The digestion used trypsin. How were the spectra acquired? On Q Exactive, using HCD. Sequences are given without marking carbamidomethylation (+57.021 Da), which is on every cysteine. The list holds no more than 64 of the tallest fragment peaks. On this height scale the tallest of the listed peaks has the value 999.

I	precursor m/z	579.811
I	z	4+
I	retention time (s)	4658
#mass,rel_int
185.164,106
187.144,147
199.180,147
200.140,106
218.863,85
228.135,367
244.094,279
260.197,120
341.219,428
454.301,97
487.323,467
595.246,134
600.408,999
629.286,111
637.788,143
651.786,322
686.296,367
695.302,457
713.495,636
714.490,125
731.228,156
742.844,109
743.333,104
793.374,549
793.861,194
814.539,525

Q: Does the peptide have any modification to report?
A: No.

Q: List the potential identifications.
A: DQQGPHTHQCLSLTLLNLLK - 99%

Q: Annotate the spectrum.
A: y3++ 187.14, internal LN-CO 200.14, internal LN 228.14, b2 244.09, y2 260.20, internal LLN 341.22, internal LLNL 454.30, y4 487.32, b10++ 595.25, y5 600.41, b11++ 651.79, b12-H2O++ 686.30, b12++ 695.30, y6 713.50, b13-H2O++ 742.84, b13-NH3++ 743.33, b14-NH3++ 793.86, y7 814.54